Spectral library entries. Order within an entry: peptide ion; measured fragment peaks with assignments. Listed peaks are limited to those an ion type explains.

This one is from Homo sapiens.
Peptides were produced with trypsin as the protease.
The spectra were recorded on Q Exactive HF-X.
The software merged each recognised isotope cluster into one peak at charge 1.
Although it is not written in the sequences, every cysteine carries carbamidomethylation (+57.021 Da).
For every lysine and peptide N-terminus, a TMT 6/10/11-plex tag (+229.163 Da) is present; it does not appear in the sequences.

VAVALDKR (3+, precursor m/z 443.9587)
[112.087, 35] (imm. R-NH3)
[143.118, 25] (int AV-CO)
[158.093, 49] (y1-NH3)
[171.113, 23] (int AV)
[175.119, 224] (y1)
[230.171, 655] (intact tag)
[242.151, 15] (int AVA)
[301.244, 70] (a1)
[324.206, 20] (y3++)
[329.240, 129] (b1)
[372.281, 30] (a2)
[400.276, 228] (b2)
[471.347, 42] (a3)
[499.345, 173] (b3)
[515.352, 51] (y2-NH3)
[532.378, 999] (y2)
[570.383, 170] (b4)
[630.379, 38] (y3-NH3)
[683.466, 23] (b5)
[743.463, 15] (y4-NH3)
[798.495, 160] (b6)
[831.526, 15] (y5)
[1001.631, 87] (y7)
[1329.864, 312] (precursor)
ID confidence: 99%